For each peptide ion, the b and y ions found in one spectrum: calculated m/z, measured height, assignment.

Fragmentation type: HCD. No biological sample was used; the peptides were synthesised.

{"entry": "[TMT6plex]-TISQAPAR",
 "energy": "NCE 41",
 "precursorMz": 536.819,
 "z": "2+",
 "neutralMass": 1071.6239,
 "mz": [175.119,331.218,343.209,414.246,444.302,531.334,542.305,629.337,659.393,730.430,742.421],
 "h": [92,48,26,6,31,47,9,30,100,86,36],
 "assignment": ["y1","b1","y3","y4","b2","b3","y5","y6","b4","b5","y7"]}

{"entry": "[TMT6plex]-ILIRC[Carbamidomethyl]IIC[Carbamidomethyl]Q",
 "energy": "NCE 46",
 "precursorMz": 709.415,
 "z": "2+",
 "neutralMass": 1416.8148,
 "mz": [147.076,307.107,343.254,363.265,420.191,443.281,456.338,499.823,556.365,569.422,725.523,849.407,885.554,962.491,998.638,1075.575],
 "h": [14,26,62,32,2,17,100,8,3,55,13,4,4,4,4,9],
 "assignment": ["y1","y2","b1","b4^2+","y3","b5^2+","b2","b6^2+","b7^2+","b3","b4","y6","b5","y7","b6","y8"]}

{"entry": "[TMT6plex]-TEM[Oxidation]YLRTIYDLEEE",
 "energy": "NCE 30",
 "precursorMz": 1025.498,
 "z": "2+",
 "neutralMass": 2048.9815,
 "mz": [331.218,460.260,708.873,766.387,822.929,887.450,951.971],
 "h": [13,20,7,100,13,33,33],
 "assignment": ["b1","b2","b9^2+","b10^2+","b11^2+","b12^2+","b13^2+"]}

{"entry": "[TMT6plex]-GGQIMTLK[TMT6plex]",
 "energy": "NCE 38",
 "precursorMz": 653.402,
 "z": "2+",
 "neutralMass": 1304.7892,
 "mz": [287.192,344.213,376.276,472.272,489.360,585.356,590.407,716.396,721.448,817.444,834.532,930.528,962.591],
 "h": [14,24,100,86,33,62,48,48,52,52,14,14,10],
 "assignment": ["b1","b2","y1","b3","y2","b4","y3","b5","y4","b6","y5","b7","y6"]}

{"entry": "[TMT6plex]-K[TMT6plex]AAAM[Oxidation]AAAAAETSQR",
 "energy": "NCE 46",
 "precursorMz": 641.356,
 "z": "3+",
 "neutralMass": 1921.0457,
 "mz": [175.119,303.178,329.736,365.255,390.210,400.773,474.291,491.257,509.810,545.328,580.847,616.365,658.465,691.337,762.374,800.539,833.411,904.448,975.485],
 "h": [100,11,19,40,13,70,16,42,21,16,14,6,5,21,22,8,23,13,23],
 "assignment": ["y1","y2","b2^2+","b3^2+","y3","b4^2+","b5^2+","y4","b6^2+","b7^2+","b8^2+","b9^2+","b2","y6","y7","b4","y8","y9","y10"]}

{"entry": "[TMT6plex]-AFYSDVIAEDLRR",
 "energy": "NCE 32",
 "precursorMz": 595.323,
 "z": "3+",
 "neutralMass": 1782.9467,
 "mz": [175.119,222.656,280.169,301.207,331.220,344.690,380.209,436.751,444.304,448.276,486.285,543.799,559.331,611.339,668.846,688.374,698.371,742.381,759.411,805.425,813.398,872.495,912.466,1025.551,1096.588,1225.630,1340.657],
 "h": [32,54,11,5,1,4,8,10,6,13,71,2,6,7,3,6,6,37,19,31,100,5,48,8,4,3,12],
 "assignment": ["y1","y3^2+","y4^2+","b1","y2","y5^2+","y6^2+","y7^2+","y3","b2","y8^2+","y9^2+","y4","b3","y11^2+","y5","b4","y12^2+","y6","b12^2+","b5","y7","b6","b7","b8","b9","b10"]}

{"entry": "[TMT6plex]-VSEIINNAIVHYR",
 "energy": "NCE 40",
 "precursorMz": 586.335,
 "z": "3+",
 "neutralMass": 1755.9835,
 "mz": [175.119,238.124,287.658,329.239,338.182,344.200,416.271,475.241,545.313,574.310,658.397,687.394,758.431,771.481,872.474,885.524,986.517,999.567,1070.604,1099.601],
 "h": [20,8,3,10,11,2,9,19,100,34,76,24,12,21,9,11,12,3,3,2],
 "assignment": ["y1","y3^2+","y4^2+","b1","y2","y5^2+","b2","y3","b3","y4","b4","y5","y6","b5","y7","b6","y8","b7","b8","y9"]}

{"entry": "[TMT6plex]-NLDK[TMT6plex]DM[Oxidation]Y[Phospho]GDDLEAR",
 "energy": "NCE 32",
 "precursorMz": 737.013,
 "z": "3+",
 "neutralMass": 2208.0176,
 "mz": [175.119,246.156,344.213,375.199,457.297,465.295,488.283,522.808,572.324,596.326,603.310,717.841,718.337,746.351,775.358,803.865,819.358,861.378,876.871,917.920,982.442,1017.960,1044.609,1165.423],
 "h": [29,100,12,6,9,13,57,94,45,6,29,4,6,2,5,18,20,31,4,8,25,8,1,8],
 "assignment": ["y1","y2","b1","y3","b2","b4^2+","y4","b5^2+","b3","b6^2+","y5","b7^2+","y6","b8^2+","y7","b9^2+","y11^2+","b10^2+","y12^2+","b11^2+","b12^2+","b13^2+","b5","y9"]}

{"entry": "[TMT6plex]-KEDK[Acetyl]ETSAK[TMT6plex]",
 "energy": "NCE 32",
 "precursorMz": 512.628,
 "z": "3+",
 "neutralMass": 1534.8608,
 "mz": [318.200,376.276,386.724,447.313,451.245,487.308,501.769,534.345,545.285,602.335,635.393,764.435,772.440,901.483],
 "h": [6,73,23,88,19,27,20,97,6,38,100,27,28,29],
 "assignment": ["y4^2+","y1","b4^2+","y2","b5^2+","b2","b6^2+","y3","b7^2+","b3","y4","y5","b4","b5"]}

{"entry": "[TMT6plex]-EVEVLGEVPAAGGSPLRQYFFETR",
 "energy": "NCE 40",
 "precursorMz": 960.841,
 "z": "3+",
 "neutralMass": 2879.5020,
 "mz": [175.119,276.167,359.213,405.209,458.281,552.278,587.324,678.857,686.392,699.346,722.373,779.394,799.476,814.913,856.498,862.409,898.958,948.492,985.540,990.468,1010.057,1041.524,1084.609,1091.589,1098.066,1147.600,1212.121,1261.656,1303.179],
 "h": [41,70,65,5,30,5,100,3,74,7,2,2,33,3,37,9,19,15,67,15,2,14,20,2,15,13,5,8,2],
 "assignment": ["y1","y2","b1","y3","b2","y4","b3","y10^2+","b4","y5","y11^2+","y13^2+","b5","y14^2+","b6","y6","y16^2+","y17^2+","b7","y7","b18^2+","y19^2+","b8","b19^2+","y20^2+","y21^2+","y22^2+","y23^2+","b22^2+"]}

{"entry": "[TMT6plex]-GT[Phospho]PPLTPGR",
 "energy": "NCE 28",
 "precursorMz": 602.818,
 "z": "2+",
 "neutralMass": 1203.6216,
 "mz": [175.119,287.192,329.193,369.219,430.241,468.206,737.430],
 "h": [4,1,4,3,4,53,100],
 "assignment": ["y1","b1","y3","y7^2+","y4","b2","y7"]}

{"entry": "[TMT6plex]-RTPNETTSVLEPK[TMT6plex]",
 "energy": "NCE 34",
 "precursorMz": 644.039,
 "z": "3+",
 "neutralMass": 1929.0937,
 "mz": [237.168,244.163,349.711,376.276,386.271,414.232,464.756,473.328,487.319,515.280,558.796,602.371,608.330,664.872,698.415,715.455,729.393,814.524,827.457,901.556,928.505,1029.553,1116.585,1215.653,1328.737,1457.780],
 "h": [11,2,3,32,5,13,8,100,1,15,28,12,10,5,2,12,3,3,5,3,2,2,8,5,1,2],
 "assignment": ["y2^2+","b2^2+","b4^2+","y1","b1","b5^2+","b6^2+","y2","b2","b7^2+","b8^2+","y3","b9^2+","b10^2+","b4","y4","b11^2+","y5","b5","y6","b6","b7","b8","b9","b10","b11"]}

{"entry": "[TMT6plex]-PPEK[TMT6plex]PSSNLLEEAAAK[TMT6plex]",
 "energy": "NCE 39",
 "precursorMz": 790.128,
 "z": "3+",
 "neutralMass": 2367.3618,
 "mz": [327.223,376.276,447.313,455.792,504.318,518.350,547.834,553.318,589.387,591.350,648.372,704.914,718.430,761.456,825.977,847.472,890.498,908.533,910.576,926.017,960.556,961.535,1021.580,1295.736,1458.800],
 "h": [5,64,53,19,2,51,6,22,53,10,100,51,33,34,34,34,22,9,13,9,19,12,5,5,6],
 "assignment": ["b1","y1","y2","b4^2+","b5^2+","y3","b6^2+","b3","y4","b7^2+","b8^2+","b9^2+","y5","b10^2+","b11^2+","y6","b12^2+","y13^2+","b4","b13^2+","y7","b14^2+","y15^2+","b8","y12"]}